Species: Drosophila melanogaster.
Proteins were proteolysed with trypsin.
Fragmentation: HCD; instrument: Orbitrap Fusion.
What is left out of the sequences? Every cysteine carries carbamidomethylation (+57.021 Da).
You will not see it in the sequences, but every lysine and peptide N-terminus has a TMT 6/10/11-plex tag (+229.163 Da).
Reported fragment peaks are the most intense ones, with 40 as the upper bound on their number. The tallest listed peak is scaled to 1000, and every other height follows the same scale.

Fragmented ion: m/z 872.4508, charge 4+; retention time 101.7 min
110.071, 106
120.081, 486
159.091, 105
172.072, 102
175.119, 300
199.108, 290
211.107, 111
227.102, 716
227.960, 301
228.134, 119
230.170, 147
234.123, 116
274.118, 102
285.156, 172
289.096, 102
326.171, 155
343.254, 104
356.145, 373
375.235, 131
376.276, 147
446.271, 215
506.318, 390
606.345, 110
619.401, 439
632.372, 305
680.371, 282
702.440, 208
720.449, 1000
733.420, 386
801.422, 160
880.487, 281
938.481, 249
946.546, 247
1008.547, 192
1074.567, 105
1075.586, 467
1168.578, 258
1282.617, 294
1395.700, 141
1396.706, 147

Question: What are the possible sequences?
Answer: LYITPEEINGLAGESFQLNCQFTSVASLR
Conf.: 99%

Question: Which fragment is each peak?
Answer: 175.12 is y(1), 375.24 is y(3), 446.27 is y(4), 632.37 is y(6), 733.42 is y(7), 880.49 is y(8), 1008.55 is y(9), 1168.58 is y(10), 1282.62 is y(11), 1395.70 is y(12), 343.25 is b(1), 506.32 is b(2), 619.40 is b(3), 720.45 is b(4), 946.55 is b(6), 1075.59 is b(7), 702.44 is b(4)-H2O, 172.07 is internal-NG, 199.11 is internal-TP, 227.10 is internal-PE, 228.13 is internal-IN, 285.16 is internal-ING, 289.10 is internal-CQ, 356.15 is internal-PEE, 120.08 is F immonium, 230.17 is intact tag, 1396.71 is y(12) M+1

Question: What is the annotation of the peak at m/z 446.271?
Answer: Peak m/z 446.271 -> y(4): the last 4 residues (ASLR), charge 1+.

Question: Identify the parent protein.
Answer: Terribly reduced optic lobes, isoform BD (trol, A0ACD4DAU3), residues 2888 to 2916.

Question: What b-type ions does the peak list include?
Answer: b1, b2, b3, b4, b6 and b7.

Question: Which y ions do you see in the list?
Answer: y1, y3, y4, y6, y7, y8, y9, y10, y11 and y12.